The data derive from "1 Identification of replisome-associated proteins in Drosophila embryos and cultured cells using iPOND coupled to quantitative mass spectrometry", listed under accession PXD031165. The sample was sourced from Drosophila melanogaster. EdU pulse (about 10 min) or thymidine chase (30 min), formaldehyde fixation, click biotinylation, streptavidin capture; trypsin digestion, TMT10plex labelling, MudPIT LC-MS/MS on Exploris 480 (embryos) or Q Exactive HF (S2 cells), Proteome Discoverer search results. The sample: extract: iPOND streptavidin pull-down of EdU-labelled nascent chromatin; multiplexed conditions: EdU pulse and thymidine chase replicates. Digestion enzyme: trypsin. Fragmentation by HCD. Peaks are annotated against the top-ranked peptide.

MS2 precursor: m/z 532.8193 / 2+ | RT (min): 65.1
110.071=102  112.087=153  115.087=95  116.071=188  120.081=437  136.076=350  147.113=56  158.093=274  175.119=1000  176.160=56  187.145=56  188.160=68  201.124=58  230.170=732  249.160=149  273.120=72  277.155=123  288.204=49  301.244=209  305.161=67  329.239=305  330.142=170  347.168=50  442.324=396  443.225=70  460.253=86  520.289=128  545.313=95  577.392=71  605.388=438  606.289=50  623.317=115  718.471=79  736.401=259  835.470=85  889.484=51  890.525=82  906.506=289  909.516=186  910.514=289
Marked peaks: y1 +R at 175.12, y3 +GD at 347.17, y4 +L at 460.25, y5 +Y at 623.32, y6 +L at 736.40, b1 +(+229.16)-V at 329.24, b2 +L at 442.32, b3 +Y at 605.39, b4 +L at 718.47, b6 +GD at 890.53, y1-NH3 at 158.09, y2-NH3 at 273.12, y3-NH3 at 330.14, y4-NH3 at 443.23, y5-NH3 at 606.29, a1 at 301.24, a3 at 577.39, int. LY-CO at 249.16, int. LY at 277.16, imm. R-NH3 at 112.09, imm. Y at 136.08, intact tag at 230.17
ID: (+229.16)-VLYLGDR
Confidence: secure, 99%
Modifications: a TMT 6/10/11-plex tag on the N-terminus | Calculated monoisotopic mass: 1063.6229 Da | Matched intensity: 69% | Protein's organism: Drosophila melanogaster | Precursor neutral mass: 1063.624 Da